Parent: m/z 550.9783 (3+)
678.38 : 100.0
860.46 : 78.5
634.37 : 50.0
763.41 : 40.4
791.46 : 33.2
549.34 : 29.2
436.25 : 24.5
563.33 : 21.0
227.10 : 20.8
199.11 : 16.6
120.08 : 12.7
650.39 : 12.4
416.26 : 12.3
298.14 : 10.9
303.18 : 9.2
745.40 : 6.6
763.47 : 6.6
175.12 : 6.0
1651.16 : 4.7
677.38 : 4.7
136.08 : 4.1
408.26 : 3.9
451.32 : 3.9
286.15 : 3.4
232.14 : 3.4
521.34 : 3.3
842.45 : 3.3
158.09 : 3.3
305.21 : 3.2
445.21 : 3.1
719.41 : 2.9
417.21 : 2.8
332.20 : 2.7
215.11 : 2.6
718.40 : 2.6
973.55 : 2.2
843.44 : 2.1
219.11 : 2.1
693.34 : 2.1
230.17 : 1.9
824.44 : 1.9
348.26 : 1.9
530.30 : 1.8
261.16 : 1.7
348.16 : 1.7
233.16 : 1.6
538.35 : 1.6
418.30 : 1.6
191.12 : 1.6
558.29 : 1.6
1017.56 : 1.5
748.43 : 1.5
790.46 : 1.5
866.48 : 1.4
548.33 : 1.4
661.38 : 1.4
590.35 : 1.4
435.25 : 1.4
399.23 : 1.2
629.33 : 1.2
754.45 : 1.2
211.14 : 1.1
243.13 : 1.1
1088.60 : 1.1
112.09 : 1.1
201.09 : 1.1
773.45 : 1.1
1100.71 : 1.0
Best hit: [TMTpro]-MLELPEAFLAGR
Chance of being right: 0.99
Monoisotopic mass: 1649.9136 Da
Bond coverage: 11 of 11
Order not shown by the fragments: none
Peak identities: b(3) (678.38) | y(8) (860.46) | y(6) (634.37) | y(7) (763.41) | b(4) (791.46) | b(2) (549.34) | b(1) (436.25) | y(5) (563.33) | internal PE (227.10) | internal PE-CO (199.11) | F immonium (120.08) | a(3) (650.39) | y(4) (416.26) | internal PEA (298.14) | y(3) (303.18) | y(7)-H2O (745.40) | a(4) (763.47) | y(1) (175.12) | a(1) (408.26) | y(3)-NH3 (286.15) | y(2) (232.14) | a(2) (521.34) | y(8)-H2O (842.45) | y(1)-NH3 (158.09) | whole tag (305.21) | internal PEAF (445.21) | internal AFL (332.20) | y(2)-NH3 (215.11) | y(9) (973.55) | y(8)-NH3 (843.44) | internal AF (219.11) | internal FL (261.16) | internal EAF (348.16) | internal FL-CO (233.16) | internal AF-CO (191.12) | internal PEAFL (558.29) | b(6) (1017.56) | y(4)-NH3 (399.23) | internal PEAFLA (629.33) | internal LP (211.14) | internal LE (243.13) | b(7) (1088.60) | R-NH3 immonium (112.09) | internal EA (201.09) | b(4)-H2O (773.45)

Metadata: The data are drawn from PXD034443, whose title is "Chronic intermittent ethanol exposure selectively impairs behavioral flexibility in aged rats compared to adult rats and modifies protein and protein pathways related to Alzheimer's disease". Source species: Rattus norvegicus. Sample details: material: hippocampus; time: aged (70 weeks old at start); tmt mix: ethanol gavage and water gavage rats; fraction: 10. Digestion: trypsin. Acquired on Q Exactive HF.